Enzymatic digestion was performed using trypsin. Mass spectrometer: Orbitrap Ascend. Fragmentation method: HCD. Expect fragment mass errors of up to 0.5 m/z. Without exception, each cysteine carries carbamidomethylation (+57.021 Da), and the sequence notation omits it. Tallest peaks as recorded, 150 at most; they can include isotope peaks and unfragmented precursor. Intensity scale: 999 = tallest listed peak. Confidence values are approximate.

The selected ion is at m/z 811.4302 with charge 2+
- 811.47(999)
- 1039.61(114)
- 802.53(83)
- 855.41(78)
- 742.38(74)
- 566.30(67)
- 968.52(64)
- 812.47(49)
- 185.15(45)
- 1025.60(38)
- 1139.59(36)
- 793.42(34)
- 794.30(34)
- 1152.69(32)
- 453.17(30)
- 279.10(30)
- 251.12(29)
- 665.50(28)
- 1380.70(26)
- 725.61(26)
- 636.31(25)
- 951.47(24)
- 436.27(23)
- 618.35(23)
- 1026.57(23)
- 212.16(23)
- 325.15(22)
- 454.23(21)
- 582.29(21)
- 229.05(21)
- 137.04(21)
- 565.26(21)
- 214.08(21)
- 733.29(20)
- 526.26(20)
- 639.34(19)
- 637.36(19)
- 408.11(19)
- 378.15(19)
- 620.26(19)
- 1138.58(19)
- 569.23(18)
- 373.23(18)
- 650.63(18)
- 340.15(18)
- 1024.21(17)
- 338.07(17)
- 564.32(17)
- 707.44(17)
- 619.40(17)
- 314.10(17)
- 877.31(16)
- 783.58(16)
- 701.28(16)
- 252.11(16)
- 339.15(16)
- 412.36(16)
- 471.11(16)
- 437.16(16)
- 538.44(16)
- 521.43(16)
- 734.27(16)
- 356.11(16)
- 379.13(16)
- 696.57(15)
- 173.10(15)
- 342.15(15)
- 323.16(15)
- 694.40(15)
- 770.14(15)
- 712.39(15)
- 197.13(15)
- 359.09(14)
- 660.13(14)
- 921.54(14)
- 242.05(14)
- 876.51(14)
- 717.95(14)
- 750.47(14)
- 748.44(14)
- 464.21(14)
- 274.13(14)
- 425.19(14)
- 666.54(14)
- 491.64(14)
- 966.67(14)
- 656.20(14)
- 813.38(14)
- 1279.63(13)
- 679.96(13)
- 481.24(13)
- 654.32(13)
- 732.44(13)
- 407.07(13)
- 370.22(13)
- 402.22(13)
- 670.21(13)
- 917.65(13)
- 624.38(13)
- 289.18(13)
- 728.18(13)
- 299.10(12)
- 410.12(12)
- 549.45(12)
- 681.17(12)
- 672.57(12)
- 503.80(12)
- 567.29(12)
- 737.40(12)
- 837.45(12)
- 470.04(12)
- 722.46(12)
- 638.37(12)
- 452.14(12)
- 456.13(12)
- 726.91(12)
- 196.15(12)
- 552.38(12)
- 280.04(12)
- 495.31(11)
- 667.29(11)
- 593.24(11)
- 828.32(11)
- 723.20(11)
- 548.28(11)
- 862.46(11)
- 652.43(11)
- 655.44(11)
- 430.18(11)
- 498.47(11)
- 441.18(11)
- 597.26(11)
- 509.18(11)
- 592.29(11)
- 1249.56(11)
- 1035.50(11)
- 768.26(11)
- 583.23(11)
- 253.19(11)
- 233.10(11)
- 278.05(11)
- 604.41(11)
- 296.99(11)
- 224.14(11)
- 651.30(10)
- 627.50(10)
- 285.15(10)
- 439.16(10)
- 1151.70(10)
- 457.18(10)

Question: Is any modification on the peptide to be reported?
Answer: Yes, list a heavy SILAC label on K14.

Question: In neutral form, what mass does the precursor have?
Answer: The calculation (m/z − 1.00728) × 2 returns 1620.846 Da.

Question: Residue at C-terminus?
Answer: K (lysine).

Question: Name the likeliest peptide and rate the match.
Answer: QLNNLALLCQNQGK[+8.0142]
Chance of being right: 99%

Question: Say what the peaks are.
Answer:
* 1039.61 = y9
* 802.53 = precursor-18^2
* 855.41 = y7
* 742.38 = y6
* 566.30 = b5-17
* 968.52 = y8
* 1152.69 = y10
* 453.17 = b4-17
* 1380.70 = y12
* 636.31 = b6-18
* 951.47 = y8-17
* 436.27 = y4-18
* 212.16 = y2
* 454.23 = y4
* 582.29 = y5
* 214.08 = a2
* 340.15 = y3
* 564.32 = y5-18
* 323.16 = y3-17
* 750.47 = b7-17
* 654.32 = b6
* 567.29 = b5-17 isotope
* 583.23 = y5 isotope
* 224.14 = b2-18